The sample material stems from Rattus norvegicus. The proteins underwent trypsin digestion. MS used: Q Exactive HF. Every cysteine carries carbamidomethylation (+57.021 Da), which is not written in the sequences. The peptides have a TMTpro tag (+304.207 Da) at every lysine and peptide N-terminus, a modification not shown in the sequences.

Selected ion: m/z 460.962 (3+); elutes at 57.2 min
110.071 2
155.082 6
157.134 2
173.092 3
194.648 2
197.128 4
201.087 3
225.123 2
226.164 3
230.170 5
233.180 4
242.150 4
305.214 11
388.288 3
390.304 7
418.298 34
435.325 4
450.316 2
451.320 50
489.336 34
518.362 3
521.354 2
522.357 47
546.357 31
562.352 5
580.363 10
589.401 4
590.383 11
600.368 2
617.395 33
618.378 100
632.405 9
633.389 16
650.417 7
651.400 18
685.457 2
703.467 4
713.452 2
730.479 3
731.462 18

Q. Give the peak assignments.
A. 451.320 -> y1 +K, 226.164 -> y1(2+), 522.357 -> y2 +A, 650.417 -> y3 +Q, 418.298 -> b1 +L, 489.336 -> b2 +A, 618.378 -> b3 +E, 731.462 -> b4 +L, 632.405 -> y3-18, 633.389 -> y3-17, 600.368 -> b3-18, 713.452 -> b4-18, 390.304 -> a1, 590.383 -> a3, 703.467 -> a4, 173.092 -> int AE-28, 201.087 -> int AE, 242.150 -> int LQ, 305.214 -> intact tag

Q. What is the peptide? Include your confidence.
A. LAELQAK (prob. 98%)

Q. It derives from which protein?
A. Programmed cell death protein 5 (rCG_53732, A6JAC4), residues 14 to 20; it is shared, with other genes numbering 1.